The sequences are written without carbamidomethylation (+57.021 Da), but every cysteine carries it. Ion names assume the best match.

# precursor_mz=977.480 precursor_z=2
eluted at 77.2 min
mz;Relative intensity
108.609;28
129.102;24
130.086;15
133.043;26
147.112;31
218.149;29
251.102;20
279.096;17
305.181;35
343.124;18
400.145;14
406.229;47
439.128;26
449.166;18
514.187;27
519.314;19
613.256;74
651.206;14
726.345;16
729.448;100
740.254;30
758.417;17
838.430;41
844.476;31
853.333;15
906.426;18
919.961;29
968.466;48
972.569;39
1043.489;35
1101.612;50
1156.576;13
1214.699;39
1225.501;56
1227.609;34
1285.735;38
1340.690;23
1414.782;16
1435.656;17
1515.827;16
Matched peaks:
* 129.102 = y1-18
* 130.086 = y1-17
* 133.043 = C(cam) immonium
* 147.112 = y1
* 218.149 = y2
* 251.102 = a2
* 279.096 = b2
* 305.181 = y3
* 406.229 = y4
* 439.128 = b3
* 519.314 = y5
* 613.256 = b10^2
* 651.206 = b5-18
* 729.448 = y7
* 740.254 = b6
* 758.417 = y14^2
* 838.430 = y15^2
* 844.476 = y8
* 853.333 = b7
* 919.961 = y16^2
* 968.466 = prec-18^2
* 972.569 = y9
* 1101.612 = y10
* 1214.699 = y11
* 1225.501 = b10
* 1285.735 = y12
* 1414.782 = y13
* 1515.827 = y14
Top hit: DYCTEALEKDPLLTSAK
Certainty: 99%
Modifications: only the fixed ones; Chemical formula: C84H136N20O31S; Calculated mass: 1952.9401 Da; Share of listed intensity explained: 78%; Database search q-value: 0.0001; Protein match: glycine--tRNA ligase (AXG93_2852s1130, A0A176WKK4); Protein's organism: Marchantia polymorpha; Neutral mass: 1952.945 Da; Order not fixed by the main ion series: P11-L12

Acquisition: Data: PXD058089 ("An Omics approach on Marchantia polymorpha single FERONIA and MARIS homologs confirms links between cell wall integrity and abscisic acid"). The origin of the sample is Marchantia polymorpha. Experimental condition: run type: fraction series; material: thallus with rhizoids; pooled conditions: Tak-1, Tak-2, Mpfer-1, Mpmri-1; extract: strong cation exchange fractionation; fraction: SCX fraction 5. Peptides were generated by digestion with trypsin. Spectra were acquired by HCD fragmentation; the instrument was Q Exactive Plus.